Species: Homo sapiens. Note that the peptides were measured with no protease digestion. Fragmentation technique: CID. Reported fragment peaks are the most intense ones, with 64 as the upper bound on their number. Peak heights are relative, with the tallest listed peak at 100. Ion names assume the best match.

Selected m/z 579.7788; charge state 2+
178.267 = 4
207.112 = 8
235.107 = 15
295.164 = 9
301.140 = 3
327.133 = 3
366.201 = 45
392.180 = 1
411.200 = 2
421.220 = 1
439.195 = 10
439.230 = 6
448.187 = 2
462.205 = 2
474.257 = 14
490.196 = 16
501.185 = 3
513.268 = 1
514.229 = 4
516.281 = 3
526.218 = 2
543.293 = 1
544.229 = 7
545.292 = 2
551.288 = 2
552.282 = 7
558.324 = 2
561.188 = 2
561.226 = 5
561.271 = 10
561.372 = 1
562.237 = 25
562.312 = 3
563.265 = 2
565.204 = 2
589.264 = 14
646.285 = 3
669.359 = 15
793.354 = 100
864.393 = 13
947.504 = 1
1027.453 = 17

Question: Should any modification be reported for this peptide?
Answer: Negative.

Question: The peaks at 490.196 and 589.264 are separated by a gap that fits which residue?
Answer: Gap 99.068: valine (V), residue mass 99.068.

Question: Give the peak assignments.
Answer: 295.164 [y(2)] | 366.201 [y(3)] | 513.268 [y(4)] | 669.359 [y(6)] | 327.133 [b(2)] | 490.196 [b(3)] | 589.264 [b(4)] | 646.285 [b(5)] | 793.354 [b(6)] | 864.393 [b(7)] | 1027.453 [b(8)] | 462.205 [a(3)] | 561.271 [a(4)] | 207.112 [internal-AY-CO] | 235.107 [internal-AY] | 439.195 [internal-GFAY]

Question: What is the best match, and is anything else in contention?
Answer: YYYVGFAYL, 99%

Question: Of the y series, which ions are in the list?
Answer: y2, y3, y4 and y6.

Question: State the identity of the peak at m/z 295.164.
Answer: At m/z 295.164 the ion is y(2), which denotes the last 2 residues (YL), charge 1+.